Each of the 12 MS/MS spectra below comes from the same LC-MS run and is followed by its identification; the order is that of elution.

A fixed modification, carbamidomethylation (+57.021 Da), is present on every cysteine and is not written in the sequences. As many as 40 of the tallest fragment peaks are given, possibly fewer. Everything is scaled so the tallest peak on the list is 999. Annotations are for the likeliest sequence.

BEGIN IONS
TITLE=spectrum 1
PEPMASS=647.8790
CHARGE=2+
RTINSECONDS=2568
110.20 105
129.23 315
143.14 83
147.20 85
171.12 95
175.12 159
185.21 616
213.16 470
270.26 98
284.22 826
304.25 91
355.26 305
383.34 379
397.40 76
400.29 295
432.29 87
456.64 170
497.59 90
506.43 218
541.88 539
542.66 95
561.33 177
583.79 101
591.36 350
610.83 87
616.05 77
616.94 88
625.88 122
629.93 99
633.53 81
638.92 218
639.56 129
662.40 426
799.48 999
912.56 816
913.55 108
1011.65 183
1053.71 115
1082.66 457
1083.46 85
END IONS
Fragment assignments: y6 = 799.48 | b3 = 284.22 | y7 = 912.56 | a2 = 185.21 | y9++ = 541.88 | b2 = 213.16 | y9 = 1082.66 | y5 = 662.40 | b4 = 383.34 | y10++ = 591.36 | y6++ = 400.29 | p-H2O++ = 638.92 | y8++ = 506.43 | y8 = 1011.65 | y4 = 561.33 | y1 = 175.12 | y7 iso1 = 913.55 | Imm-H = 110.20 | y2 = 304.25 | y3 = 432.29 | y9 iso1 = 1083.46 | b6 = 633.53
Proposed sequence: IVAVIHTEKER
How sure: 99%
Other contenders: none in contention
Theoretical neutral mass: 1293.7405 Da; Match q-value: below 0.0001

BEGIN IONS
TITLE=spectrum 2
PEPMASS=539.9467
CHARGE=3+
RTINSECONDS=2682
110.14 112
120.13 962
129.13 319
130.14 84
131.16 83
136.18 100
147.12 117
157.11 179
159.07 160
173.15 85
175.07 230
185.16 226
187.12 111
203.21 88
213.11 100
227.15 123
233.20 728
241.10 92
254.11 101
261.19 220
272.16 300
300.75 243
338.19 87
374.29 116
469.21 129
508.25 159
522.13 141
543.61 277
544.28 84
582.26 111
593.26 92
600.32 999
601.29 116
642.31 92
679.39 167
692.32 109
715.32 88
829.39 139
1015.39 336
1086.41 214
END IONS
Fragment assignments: y5 = 600.32 | Imm-F = 120.13 | a2 = 233.20 | y9 = 1015.39 | y10++ = 543.61 | y5++ = 300.75 | y1 = 175.07 | b2 = 261.19 | y10 = 1086.41 | y1-H2O = 157.11 | y13++ = 679.39 | y9++ = 508.25 | y7 = 829.39 | y5 iso1 = 601.29 | y3 = 374.29 | y5-H2O = 582.26 | b7-H2O = 642.31 | y6 = 715.32
Proposed sequence: FLSALAGENDPEAKR
How sure: 99%
Other contenders: none in contention
Theoretical neutral mass: 1616.8158 Da; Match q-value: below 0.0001

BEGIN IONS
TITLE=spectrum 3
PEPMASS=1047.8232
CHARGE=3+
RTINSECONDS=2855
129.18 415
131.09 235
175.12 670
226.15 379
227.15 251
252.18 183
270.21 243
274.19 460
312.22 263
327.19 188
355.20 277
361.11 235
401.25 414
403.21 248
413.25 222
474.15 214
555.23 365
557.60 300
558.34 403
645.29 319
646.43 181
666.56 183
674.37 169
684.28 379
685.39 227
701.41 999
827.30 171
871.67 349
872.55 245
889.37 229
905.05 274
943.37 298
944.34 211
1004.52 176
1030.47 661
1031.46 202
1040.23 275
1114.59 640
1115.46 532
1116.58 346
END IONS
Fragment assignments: y1 = 175.12 | y9 = 1114.59 | y9 iso1 = 1115.46 | b2 = 274.19 | y3 = 401.25 | y16++ = 871.67 | y5 = 645.29 | b8 = 943.37 | b3 = 403.21 | y2-H2O = 270.21 | y7 = 889.37 | b4 = 474.15 | b8 iso1 = 944.34
Proposed sequence: LCEANEPEKEAEPATAASEPKEDEDIIR
How sure: 90%
Other contenders: none in contention
Theoretical neutral mass: 3140.4456 Da; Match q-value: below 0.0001

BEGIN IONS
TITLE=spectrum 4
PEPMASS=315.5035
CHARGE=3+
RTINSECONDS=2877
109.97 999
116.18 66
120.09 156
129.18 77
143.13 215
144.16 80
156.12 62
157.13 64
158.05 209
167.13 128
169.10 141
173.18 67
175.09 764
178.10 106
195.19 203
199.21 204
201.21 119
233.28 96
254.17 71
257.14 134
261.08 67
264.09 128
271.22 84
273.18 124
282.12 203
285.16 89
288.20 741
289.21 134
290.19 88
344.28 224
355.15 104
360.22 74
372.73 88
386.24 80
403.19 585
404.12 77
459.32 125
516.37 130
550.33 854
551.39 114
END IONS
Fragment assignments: Imm-H = 109.97 | y4 = 550.33 | y1 = 175.09 | y3 = 403.19 | y5++ = 344.28 | y1-NH3 = 158.05 | Imm-F = 120.09 | y2-NH3 = 273.18 | b2 = 201.21 | y4 iso1 = 551.39 | y6++ = 372.73 | y3 iso1 = 404.12 | a2 = 173.18 | y1-H2O = 157.13
Proposed sequence: LSGHFLDR
How sure: 99%
Other contenders: none in contention
Theoretical neutral mass: 943.4876 Da; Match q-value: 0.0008

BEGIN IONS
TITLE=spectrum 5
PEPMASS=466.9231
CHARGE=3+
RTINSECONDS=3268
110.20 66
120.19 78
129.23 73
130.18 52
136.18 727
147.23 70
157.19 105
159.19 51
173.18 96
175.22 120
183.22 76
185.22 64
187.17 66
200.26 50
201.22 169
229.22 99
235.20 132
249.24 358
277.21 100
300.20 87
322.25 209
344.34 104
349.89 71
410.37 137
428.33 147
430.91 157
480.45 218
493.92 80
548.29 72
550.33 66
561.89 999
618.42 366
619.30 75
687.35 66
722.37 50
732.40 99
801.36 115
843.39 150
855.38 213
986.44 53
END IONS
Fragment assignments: Imm-Y = 136.18 | y7 = 855.38 | a2 = 201.22 | y7++ = 428.33 | y1 = 175.22 | y1-H2O = 157.19 | y5++ = 344.34 | b2 = 229.22 | b3 = 300.20 | y8++ = 493.92 | Imm-H = 110.20 | y5 = 687.35 | y8 = 986.44
Proposed sequence: LDAIMPAHVIYR
How sure: 98%
Other contenders: none in contention
Theoretical neutral mass: 1397.7489 Da; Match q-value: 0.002

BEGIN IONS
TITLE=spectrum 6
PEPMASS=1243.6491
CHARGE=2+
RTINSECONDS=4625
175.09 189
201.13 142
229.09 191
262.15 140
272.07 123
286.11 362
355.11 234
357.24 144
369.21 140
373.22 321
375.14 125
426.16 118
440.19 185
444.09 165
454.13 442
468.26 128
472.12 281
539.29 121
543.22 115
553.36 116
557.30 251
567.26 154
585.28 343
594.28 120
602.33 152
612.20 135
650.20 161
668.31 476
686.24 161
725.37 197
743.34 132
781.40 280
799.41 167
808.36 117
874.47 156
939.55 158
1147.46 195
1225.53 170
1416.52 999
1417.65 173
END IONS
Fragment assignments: y15 = 1416.52 | y6-NH3 = 585.28 | b6 = 557.30 | b8-H2O = 725.37 | y12 = 1147.46 | y1 = 175.09 | y15 iso1 = 1417.65 | b10-H2O = 939.55 | y9 = 874.47 | y6 = 602.33 | y3-H2O = 357.24 | b4 = 369.21 | y2 = 262.15 | b8 = 743.34 | y3 = 375.14 | b3 = 272.07 | b6-H2O = 539.29
Proposed sequence: SAIPMGSVLTLPATGSESNAGAVISR
How sure: 90%
Other contenders: none in contention
Theoretical neutral mass: 2485.2846 Da; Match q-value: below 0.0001

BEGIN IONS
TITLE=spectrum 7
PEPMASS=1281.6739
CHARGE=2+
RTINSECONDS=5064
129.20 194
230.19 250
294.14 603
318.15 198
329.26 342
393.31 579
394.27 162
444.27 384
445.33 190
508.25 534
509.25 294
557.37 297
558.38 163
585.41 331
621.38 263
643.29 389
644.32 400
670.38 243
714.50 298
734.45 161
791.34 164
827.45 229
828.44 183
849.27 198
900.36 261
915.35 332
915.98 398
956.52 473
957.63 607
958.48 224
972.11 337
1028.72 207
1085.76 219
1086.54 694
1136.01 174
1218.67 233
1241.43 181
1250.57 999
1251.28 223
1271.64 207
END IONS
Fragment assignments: y2 = 294.14 | y3 = 393.31 | y4 = 508.25 | b8 = 956.52 | b5 = 585.41 | b6 = 714.50 | a5 = 557.37 | y5 = 621.38 | b7 = 827.45 | b20++ = 1085.76 | y1-H2O = 129.20 | y3 iso1 = 394.27 | y6 = 734.45
Proposed sequence: SLLRDEIEGSGILSKDDIIDVM[Oxidation]K
How sure: 90%
Other contenders: none in contention
Theoretical neutral mass: 2561.3258 Da; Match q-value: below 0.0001

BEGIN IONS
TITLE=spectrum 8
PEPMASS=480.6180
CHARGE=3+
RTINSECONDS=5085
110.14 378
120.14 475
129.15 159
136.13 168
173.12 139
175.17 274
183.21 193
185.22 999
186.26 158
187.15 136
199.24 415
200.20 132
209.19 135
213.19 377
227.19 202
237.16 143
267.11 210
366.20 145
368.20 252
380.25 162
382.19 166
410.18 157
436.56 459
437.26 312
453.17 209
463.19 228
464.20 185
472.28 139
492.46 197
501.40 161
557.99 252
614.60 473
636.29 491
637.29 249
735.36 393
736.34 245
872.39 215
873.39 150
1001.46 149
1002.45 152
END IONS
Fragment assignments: a2 = 185.22 | y5 = 636.29 | Imm-F = 120.14 | y10++ = 614.60 | y7++ = 436.56 | y6 = 735.36 | Imm-H = 110.14 | b2 = 213.19 | y1 = 175.17 | y9++ = 557.99 | y6++ = 368.20 | y5 iso1 = 637.29 | y6 iso1 = 736.34 | y7 = 872.39 | y8++ = 501.40 | y10+++ = 410.18 | y7 iso1 = 873.39 | y8 = 1001.46
Proposed sequence: LVLLEHVSNLFR
How sure: 99%
Other contenders: none in contention
Theoretical neutral mass: 1438.8296 Da; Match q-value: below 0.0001

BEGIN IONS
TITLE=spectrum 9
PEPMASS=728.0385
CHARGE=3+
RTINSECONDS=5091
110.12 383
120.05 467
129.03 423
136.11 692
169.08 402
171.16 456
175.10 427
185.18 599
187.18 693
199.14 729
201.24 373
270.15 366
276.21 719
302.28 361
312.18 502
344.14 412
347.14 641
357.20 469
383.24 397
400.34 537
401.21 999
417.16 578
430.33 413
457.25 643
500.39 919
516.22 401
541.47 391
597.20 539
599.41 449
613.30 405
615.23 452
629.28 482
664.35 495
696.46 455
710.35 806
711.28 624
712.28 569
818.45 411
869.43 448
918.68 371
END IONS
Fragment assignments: y5 = 500.39 | b3 = 276.21 | b4 = 347.14 | Imm-F = 120.05 | y6 = 615.23 | y17++ = 869.43 | b2 = 129.03 | Imm-H = 110.12 | y18++ = 918.68
Proposed sequence: AGM[Oxidation]AVGLAGLFLESHPDPANAK
How sure: 90%
Other contenders: none in contention
Theoretical neutral mass: 2181.0888 Da; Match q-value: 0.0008

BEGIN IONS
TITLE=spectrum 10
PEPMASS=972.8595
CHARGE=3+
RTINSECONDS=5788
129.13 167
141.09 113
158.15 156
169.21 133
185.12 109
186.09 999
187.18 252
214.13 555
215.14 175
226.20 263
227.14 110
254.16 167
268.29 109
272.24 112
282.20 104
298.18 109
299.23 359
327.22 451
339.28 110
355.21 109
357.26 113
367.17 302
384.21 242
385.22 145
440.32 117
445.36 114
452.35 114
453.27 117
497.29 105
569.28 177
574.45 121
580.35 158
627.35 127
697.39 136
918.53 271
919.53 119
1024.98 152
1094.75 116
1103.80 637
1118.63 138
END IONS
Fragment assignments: a2 = 186.09 | y19++ = 1103.80 | b2 = 214.13 | b3 = 327.22 | a3 = 299.23 | b4-NH3 = 367.17 | y8 = 918.53 | b4 = 384.21 | y1-H2O = 129.13 | b6-H2O = 580.35 | y10 = 1118.63 | y16+++ = 627.35 | y5 = 574.45 | y19-H2O++ = 1094.75 | y4 = 445.36 | y3-NH3 = 357.26 | b5 = 497.29
Proposed sequence: NVLGLTLPQTLEQYDITVTQDEAVKK
How sure: 90%
Other contenders: none in contention
Theoretical neutral mass: 2915.5492 Da; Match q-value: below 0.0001

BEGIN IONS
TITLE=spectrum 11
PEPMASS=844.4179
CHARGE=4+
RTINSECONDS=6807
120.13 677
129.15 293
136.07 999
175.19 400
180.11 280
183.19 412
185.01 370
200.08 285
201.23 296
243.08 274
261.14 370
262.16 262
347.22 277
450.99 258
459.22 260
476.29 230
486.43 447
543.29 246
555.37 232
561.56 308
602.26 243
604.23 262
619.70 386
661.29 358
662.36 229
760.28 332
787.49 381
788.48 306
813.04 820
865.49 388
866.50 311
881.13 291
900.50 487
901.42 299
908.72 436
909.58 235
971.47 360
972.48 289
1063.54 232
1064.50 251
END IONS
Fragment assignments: Imm-Y = 136.07 | b8 or y9 = 900.50 | b9++ = 486.43 | y17++ = 908.72 | b2-H2O = 183.19 | y1 = 175.19 | b16++ = 865.49 | y8 = 787.49 | b9 = 971.47 | b2 = 201.23 | y3 = 347.22 | b8++ or y9++ = 450.99 | y6 = 602.26 | y10 = 1063.54
Proposed sequence: AEDREAVEALLAQYGLADCVHYLGQALAGDR
How sure: 90%
Other contenders: none in contention
Theoretical neutral mass: 3373.6361 Da; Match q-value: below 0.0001

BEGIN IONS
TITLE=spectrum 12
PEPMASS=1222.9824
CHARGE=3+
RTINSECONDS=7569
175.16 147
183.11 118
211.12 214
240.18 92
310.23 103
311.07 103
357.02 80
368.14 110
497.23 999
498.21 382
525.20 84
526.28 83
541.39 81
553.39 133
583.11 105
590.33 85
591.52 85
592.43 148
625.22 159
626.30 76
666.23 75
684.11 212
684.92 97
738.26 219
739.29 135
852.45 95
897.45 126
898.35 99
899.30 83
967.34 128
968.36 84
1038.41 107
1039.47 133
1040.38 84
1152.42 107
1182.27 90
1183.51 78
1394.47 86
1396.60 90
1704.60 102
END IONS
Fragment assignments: y5 = 497.23 | y5 iso1 = 498.21 | y7 = 738.26 | b13++ = 684.11 | y6 = 625.22 | y1 = 175.16 | y7 iso1 = 739.29 | y9 = 967.34 | b17++ or b8 = 897.45 | y10 = 1038.41 | y16++ = 852.45 | b11 = 1182.27 | y13 = 1394.47 | b11++ = 591.52 | y9 iso1 = 968.36 | y6 iso1 = 626.30
Proposed sequence: LGCINHAMLTALAVEQAGLPLVGWIANDIQPPGAR
How sure: 90%
Other contenders: none in contention
Theoretical neutral mass: 3665.9174 Da; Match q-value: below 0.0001

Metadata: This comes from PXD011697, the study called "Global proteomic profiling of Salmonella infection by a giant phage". The sample was taken from Salmonella phage SPN3US. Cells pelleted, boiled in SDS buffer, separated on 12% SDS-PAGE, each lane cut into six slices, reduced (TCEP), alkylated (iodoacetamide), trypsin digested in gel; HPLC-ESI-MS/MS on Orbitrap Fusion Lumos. Conditions of this sample: material: cells; medium: M9CA medium with glucose. Enzyme used for proteolysis: trypsin. Instrument = Orbitrap Fusion Lumos. Low-resolution MS/MS; allow 0.5 m/z on fragment masses.